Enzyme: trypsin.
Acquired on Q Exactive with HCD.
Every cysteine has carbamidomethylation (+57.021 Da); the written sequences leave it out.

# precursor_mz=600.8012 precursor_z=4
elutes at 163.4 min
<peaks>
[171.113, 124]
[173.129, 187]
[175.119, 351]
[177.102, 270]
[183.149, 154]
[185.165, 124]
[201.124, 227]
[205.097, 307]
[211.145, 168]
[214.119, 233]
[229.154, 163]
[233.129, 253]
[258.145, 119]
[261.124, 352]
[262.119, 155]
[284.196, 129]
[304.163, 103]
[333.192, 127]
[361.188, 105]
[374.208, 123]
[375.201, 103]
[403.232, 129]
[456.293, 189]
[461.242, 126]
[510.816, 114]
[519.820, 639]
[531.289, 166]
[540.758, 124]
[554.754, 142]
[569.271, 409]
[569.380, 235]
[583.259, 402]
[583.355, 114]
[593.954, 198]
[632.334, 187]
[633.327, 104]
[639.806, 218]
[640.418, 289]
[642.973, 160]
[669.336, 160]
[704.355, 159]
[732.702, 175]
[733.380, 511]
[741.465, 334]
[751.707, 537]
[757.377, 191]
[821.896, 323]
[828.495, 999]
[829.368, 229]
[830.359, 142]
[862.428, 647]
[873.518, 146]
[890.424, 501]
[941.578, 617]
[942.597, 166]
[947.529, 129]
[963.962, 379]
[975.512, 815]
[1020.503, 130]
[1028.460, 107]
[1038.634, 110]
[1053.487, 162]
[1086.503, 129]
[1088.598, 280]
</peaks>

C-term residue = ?
Residue: arginine (R).

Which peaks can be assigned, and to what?
| m/z | ion |
|---|---|
| 175.119 | y1 |
| 304.163 | y2 |
| 403.232 | y3 |
| 531.289 | y4 |
| 632.334 | y5 |
| 733.380 | y6 |
| 862.428 | y7 |
| 975.512 | y8 |
| 1088.598 | y9 |
| 757.377 | y13++ |
| 821.896 | y14++ |
| 890.424 | y15++ |
| 593.954 | y15+++ |
| 963.962 | y16++ |
| 642.973 | y16+++ |
| 1020.503 | y17++ |
| 732.702 | y19+++ |
| 751.707 | y20+++ |
| 205.097 | b2 |
| 262.119 | b3 |
| 361.188 | b4 |
| 633.327 | y11-NH3++ |
| 177.102 | a2 |
| 333.192 | a4 |
| 214.119 | int. GGV |

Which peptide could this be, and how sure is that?
FGGVIFHEACGHLLETTQVER
Est. probability: 99%

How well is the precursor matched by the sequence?
The calculated m/z comes out at 600.7996, for an error of +2.7 ppm.